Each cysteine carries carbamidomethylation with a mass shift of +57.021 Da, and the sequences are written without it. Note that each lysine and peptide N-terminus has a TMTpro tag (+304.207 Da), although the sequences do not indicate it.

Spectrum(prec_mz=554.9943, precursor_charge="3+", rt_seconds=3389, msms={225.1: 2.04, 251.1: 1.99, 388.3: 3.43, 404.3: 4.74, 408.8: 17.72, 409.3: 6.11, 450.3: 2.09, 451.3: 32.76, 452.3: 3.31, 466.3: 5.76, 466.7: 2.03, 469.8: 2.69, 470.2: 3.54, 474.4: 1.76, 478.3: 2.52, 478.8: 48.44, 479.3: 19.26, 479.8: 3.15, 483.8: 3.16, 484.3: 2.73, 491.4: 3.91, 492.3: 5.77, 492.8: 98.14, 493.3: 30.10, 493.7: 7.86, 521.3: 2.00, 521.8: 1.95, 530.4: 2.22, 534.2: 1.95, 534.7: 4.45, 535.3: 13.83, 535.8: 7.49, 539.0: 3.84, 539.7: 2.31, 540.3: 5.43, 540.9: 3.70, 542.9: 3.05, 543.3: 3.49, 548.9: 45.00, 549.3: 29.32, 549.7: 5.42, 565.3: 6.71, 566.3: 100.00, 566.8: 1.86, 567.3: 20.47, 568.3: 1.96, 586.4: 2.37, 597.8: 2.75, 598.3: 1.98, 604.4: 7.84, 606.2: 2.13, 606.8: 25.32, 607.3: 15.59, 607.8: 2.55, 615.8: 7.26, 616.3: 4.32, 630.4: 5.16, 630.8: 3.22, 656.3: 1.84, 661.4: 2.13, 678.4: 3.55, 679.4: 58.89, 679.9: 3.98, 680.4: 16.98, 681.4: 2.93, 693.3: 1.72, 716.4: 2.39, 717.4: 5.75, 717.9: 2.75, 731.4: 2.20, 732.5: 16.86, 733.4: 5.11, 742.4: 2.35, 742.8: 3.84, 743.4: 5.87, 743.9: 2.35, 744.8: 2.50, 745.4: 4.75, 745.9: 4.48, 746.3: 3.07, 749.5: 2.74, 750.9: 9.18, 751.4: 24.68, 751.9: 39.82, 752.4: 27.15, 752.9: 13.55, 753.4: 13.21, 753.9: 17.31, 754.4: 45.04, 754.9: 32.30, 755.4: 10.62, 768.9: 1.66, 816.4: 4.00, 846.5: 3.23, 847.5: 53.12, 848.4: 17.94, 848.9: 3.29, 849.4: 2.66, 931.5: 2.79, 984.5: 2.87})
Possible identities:
#1 VSLQDHLDK - 0.99
Formula: C61[13C]14H125N15[15N]4O22; Calculated mass: 1661.9598 Da; Bonds covered: 8 of 8; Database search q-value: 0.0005; Order not shown by the fragments: none
Marked peaks:
| m/z | ion |
|---|---|
| 451.3 | y1 |
| 566.3 | y2 |
| 679.4 | y3 |
| 816.4 | y4 |
| 408.8 | y4^2 |
| 931.5 | y5 |
| 466.3 | y5^2 |
| 530.4 | y6^2 |
| 630.4 | y8^2 |
| 404.3 | b1 |
| 491.4 | b2 |
| 604.4 | b3 |
| 732.5 | b4 |
| 847.5 | b5 |
| 984.5 | b6 |
| 492.8 | b6^2 |
| 606.8 | b8^2 |
| 586.4 | b3-H2O |
| 452.3 | y1 M+1 |
| 733.4 | b4 M+1 |
| 848.4 | b5 M+1 |

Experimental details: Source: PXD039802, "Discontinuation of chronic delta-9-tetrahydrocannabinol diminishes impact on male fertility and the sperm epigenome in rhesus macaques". The origin of the sample is Macaca mulatta. Recorded for this sample: run type: fraction series; material: seminal fluid; mixed conditions: pre-THC, moderate THC, heavy THC and post-discontinuation samples plus pooled reference. enzyme=trypsin. Spectra from Orbitrap Fusion. Fragment tolerance: 0.5 m/z.